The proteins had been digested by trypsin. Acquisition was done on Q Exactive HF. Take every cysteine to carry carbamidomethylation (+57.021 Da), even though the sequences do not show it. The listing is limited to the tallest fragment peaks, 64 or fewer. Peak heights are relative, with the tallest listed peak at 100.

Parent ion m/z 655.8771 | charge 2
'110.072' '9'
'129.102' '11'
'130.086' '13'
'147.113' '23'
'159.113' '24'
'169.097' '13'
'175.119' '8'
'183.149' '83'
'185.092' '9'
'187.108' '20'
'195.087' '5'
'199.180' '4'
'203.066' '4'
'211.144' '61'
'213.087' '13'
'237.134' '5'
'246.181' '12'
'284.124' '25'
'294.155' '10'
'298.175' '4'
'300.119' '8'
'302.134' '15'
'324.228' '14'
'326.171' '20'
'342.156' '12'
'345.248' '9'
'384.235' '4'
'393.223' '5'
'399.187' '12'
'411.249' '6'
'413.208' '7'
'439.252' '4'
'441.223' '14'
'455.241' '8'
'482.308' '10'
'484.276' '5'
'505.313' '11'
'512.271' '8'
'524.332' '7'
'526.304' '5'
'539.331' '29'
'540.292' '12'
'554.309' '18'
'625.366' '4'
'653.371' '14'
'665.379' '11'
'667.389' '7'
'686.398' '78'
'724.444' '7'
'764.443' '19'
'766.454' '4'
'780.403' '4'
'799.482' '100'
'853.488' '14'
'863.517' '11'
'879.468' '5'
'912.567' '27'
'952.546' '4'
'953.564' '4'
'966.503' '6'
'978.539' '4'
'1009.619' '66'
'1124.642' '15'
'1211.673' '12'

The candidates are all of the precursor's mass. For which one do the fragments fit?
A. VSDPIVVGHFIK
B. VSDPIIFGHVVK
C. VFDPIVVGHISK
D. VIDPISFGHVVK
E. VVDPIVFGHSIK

Candidate B. The matched b and y ions number 11 for A, 17 for B, 2 for C, 9 for D and 2 for E.

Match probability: 0.99
Interpreted peaks:
y1 147.11
y2 246.18
y3 345.25
y4 482.31
y5 539.33
y6 686.40
y7 799.48
y8 912.57
y9 1009.62
y9(2+) 505.31
y10 1124.64
y11 1211.67
b2 187.11
b3 302.13
b4 399.19
b5 512.27
b9 966.50
y1-H2O 129.10
y1-NH3 130.09
y10-NH3(2+) 554.31
b2-H2O 169.10
b3-H2O 284.12
a2 159.11
a5 484.28
internal PI-CO 183.15
internal DP-CO 185.09
internal GH 195.09
internal SD 203.07
internal PI 211.14
internal DP 213.09
internal HV 237.13
internal GHV 294.16
internal SDP 300.12
internal PII 324.23
internal DPI 326.17
internal FGH 342.16
internal GHVV 393.22
internal DPII 439.25
internal FGHV 441.22
internal IFGH 455.24
internal PIIFGH 665.38
H immonium 110.07